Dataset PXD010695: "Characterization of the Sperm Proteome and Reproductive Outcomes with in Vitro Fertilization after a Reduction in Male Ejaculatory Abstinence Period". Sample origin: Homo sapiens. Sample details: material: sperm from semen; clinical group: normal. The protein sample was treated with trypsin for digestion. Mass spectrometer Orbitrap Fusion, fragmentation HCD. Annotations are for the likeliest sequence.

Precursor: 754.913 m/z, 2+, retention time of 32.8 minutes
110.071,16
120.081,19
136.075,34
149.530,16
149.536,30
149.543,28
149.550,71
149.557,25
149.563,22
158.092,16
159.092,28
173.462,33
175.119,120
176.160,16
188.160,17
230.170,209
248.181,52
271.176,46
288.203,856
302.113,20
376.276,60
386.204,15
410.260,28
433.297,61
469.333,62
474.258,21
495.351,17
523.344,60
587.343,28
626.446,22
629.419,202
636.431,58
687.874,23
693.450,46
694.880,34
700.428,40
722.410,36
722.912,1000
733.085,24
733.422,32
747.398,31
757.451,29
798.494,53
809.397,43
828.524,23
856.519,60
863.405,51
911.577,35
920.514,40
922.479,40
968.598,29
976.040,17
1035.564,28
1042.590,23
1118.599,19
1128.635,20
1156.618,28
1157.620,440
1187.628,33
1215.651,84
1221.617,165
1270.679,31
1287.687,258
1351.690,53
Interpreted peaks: precursor-64^2 = 722.912, y2 = 288.203, b8-64 = 1157.620, whole tag = 230.170, b8 = 1221.617, y1 = 175.119, b6-64 = 856.519, b3-64 = 523.344, b4-64 = 636.431, b5-64 = 693.450, y2-17 = 271.176, y6 = 809.397, b6 = 920.514, y7 = 922.479, b4 = 700.428, imm Y = 136.075, b5 = 757.451, b3 = 587.343, y8 = 1035.564, imm W = 159.092, b2-64 = 410.260, b7-64 = 1042.590, b2 = 474.258, y9-64 = 1118.599, y1-17 = 158.092, y3-17 = 386.204
Top hit: (tmt)-PM(ox)ILGYWDIR, 99%
Calculated monoisotopic mass: 1507.8060 Da | Share of listed intensity explained: 67% | Protein match: Glutathione S-transferase Mu 1 (GSTM1, P09488) | Residues: 2-11 | Species: Homo sapiens | Observed mass: 1507.811 Da | Order not fixed by the main ion series: P1-M2, W7-D8